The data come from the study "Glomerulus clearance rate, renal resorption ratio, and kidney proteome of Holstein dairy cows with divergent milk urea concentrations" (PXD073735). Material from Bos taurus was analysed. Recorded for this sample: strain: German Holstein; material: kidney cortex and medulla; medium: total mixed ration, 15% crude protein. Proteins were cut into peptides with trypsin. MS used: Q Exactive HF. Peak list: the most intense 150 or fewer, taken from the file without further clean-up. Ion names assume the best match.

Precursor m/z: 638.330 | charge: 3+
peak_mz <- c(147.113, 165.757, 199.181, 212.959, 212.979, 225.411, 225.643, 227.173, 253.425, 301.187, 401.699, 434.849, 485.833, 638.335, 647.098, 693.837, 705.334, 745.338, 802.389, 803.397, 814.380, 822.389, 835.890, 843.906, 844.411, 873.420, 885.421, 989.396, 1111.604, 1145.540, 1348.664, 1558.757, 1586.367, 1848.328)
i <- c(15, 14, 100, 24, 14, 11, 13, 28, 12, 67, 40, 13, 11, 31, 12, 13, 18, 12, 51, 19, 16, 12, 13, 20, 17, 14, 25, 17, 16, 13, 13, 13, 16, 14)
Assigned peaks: 147.113: y1; 199.181: a2; 227.173: b2; 301.187: y3; 401.699: y8^2; 705.334: y7; 802.389: y8; 803.397: y8 M+1; 843.906: y17^2; 844.411: y17^2 M+1; 873.420: y9; 1111.604: b11; 1145.540: y12
Peptide candidates:
* LIAYGHLTGNAPDSTTPGK 0.90
Monoisotopic mass: 1911.9690 Da
Matched intensity: 57%
Backbone bonds with an ion: 7 of 18
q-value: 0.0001
Protein: Brefeldin A-inhibited guanine nucleotide-exchange protein 1 (ARFGEF1, O46382)
Position in protein: 106-124
Taxon: Bos taurus
Neutral mass: 1911.968 Da
Order not fixed by the main ion series: A3-L7, T8-N10, D13-T16, P17-G18